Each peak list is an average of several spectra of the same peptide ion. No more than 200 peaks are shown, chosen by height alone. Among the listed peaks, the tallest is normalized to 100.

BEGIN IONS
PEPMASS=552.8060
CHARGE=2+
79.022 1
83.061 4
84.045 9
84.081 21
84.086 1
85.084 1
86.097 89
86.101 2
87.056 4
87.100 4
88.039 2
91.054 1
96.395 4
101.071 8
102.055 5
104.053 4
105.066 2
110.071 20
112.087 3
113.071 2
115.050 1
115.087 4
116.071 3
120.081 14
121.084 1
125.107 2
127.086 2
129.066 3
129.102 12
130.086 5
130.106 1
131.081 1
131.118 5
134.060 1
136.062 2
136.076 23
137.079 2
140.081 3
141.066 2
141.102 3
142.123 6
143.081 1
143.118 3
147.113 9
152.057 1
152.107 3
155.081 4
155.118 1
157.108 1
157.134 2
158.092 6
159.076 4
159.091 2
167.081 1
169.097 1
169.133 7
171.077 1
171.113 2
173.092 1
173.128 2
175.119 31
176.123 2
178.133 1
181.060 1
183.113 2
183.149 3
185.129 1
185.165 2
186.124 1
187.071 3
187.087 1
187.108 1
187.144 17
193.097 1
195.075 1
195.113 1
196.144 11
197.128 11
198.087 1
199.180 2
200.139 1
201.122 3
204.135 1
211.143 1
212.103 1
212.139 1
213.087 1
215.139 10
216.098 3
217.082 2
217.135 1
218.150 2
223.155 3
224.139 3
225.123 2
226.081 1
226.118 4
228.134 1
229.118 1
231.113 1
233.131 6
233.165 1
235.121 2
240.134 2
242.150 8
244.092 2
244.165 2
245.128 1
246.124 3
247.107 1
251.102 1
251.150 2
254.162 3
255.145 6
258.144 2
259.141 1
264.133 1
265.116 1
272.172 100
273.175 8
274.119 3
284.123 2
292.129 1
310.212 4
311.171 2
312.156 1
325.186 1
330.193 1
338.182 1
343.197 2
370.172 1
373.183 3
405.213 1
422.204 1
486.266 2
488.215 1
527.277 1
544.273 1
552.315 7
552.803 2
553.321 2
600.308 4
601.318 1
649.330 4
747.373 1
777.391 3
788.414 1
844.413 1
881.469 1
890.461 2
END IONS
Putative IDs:
  LTLQYVDPR (99%)
PTMs: none | Elemental formula: C50H81N13O15 | Explained intensity: 53% | Backbone bonds with an ion: 6 of 8
Interpreted peaks: 84.05 Imm-Q-NH3; 86.10 Imm-L/I; 87.10 Imm-L/I M+1; 88.04 Imm-D; 101.07 Imm-Q; 112.09 Imm-R-NH3; 136.08 Imm-Y; 137.08 Imm-Y M+1; 157.11 y1-H2O; 158.09 y1-NH3; 175.12 y1; 176.12 y1 M+1; 187.14 a2; 197.13 b2-H2O; 213.09 internal DP; 215.14 b2; 235.12 y4-NH3 2+; 242.15 internal LQ; 254.16 y2-H2O; 255.15 y2-NH3; 264.13 internal QY-CO; 272.17 y2; 273.18 y2 M+1; 292.13 internal QY; 310.21 b3-H2O; 312.16 internal VDP; 325.19 internal TLQ-H2O; 343.20 internal TLQ; 370.17 y3-NH3; 405.21 internal LQY; 486.27 y4; 552.80 precursor 2+; 649.33 y5; 777.39 y6

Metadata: The sample material stems from Escherichia coli. Method used for fragmentation: HCD.